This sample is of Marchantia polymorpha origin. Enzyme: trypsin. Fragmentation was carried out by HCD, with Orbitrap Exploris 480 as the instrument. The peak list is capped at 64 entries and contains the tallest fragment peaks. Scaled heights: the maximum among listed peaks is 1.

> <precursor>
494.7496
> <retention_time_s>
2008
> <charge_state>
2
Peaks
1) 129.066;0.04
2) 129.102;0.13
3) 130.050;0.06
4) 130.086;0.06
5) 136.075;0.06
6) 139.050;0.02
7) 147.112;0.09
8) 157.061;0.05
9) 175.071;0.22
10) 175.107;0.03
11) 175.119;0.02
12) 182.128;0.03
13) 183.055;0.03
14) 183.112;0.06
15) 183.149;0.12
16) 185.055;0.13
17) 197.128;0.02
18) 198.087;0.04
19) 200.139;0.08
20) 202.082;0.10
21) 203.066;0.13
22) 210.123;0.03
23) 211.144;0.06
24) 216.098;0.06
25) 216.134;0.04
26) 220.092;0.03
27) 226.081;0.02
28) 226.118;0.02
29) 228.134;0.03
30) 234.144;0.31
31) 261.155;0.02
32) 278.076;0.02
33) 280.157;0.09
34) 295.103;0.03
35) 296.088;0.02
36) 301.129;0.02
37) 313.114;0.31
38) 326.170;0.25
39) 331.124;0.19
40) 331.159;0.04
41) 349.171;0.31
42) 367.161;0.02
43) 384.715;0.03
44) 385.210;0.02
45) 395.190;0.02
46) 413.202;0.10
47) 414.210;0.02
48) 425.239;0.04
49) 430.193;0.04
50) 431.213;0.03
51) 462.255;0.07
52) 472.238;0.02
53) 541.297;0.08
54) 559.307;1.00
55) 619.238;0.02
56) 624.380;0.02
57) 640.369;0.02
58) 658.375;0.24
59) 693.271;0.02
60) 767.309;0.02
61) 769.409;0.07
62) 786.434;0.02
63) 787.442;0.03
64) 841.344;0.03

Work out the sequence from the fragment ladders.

The precursor at m/z 494.7496 with charge 2+ has a neutral mass of 987.485 Da.

We read the y series from the C-terminus, starting from water plus a proton (19.018):
y1 147.112: +128.094 = K
y2 234.144: +87.032 = S
y3 349.171: +115.027 = D
y4 462.255: +113.084 = L/I
y5 559.307: +97.052 = P
y6 658.375: +99.068 = V
y7 786.434: +128.059 = Q
Delta mass, final y ion to intact peptide (MH+): 202.06 = perhaps A + M, or D + S (order unknown)

b ladder as read from the N-terminus, with a proton (1.007) as the base:
b2 203.066: +202.059 = perhaps A + M, or D + S (order unknown)
b3 331.124: +128.058 = Q
b4 430.193: +99.069 = V

These singly charged ions give only part of the sequence: [202.059 Da]QVPLDSK. L is written for L/I.

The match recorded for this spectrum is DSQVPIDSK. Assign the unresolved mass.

DS weighs 202.059, for the gap of 202.059.
Whole peptide: calculated 987.487 Da, measured 987.485.

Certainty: 99%
Assignments: 129.10 is y1-H2O+ | 130.09 is y1-NH3+ | 147.11 is y1+ | 175.07 is a2+ | 183.15 is int(PI-CO) | 185.06 is b2-H2O+ | 197.13 is int(VP) | 198.09 is int(SQ-H2O) | 200.14 is int(QV-CO) | 203.07 is b2+ | 211.14 is int(PI) | 216.10 is int(SQ) | 216.13 is y2-H2O+ | 228.13 is int(QV) | 234.14 is y2+ | 280.16 is y5++ | 313.11 is b3-H2O+ | 326.17 is int(PID) | 331.12 is b3+ | 331.16 is y3-H2O+ | 349.17 is y3+ | 384.72 is y7-H2O++ | 385.21 is y7-NH3++ | 413.20 is int(PIDS) | 425.24 is int(VPID) | 430.19 is b4+ | 462.26 is y4+ | 541.30 is y5-H2O+ | 559.31 is y5+ | 640.37 is y6-H2O+ | 658.38 is y6+ | 769.41 is y7-NH3+ | 786.43 is y7+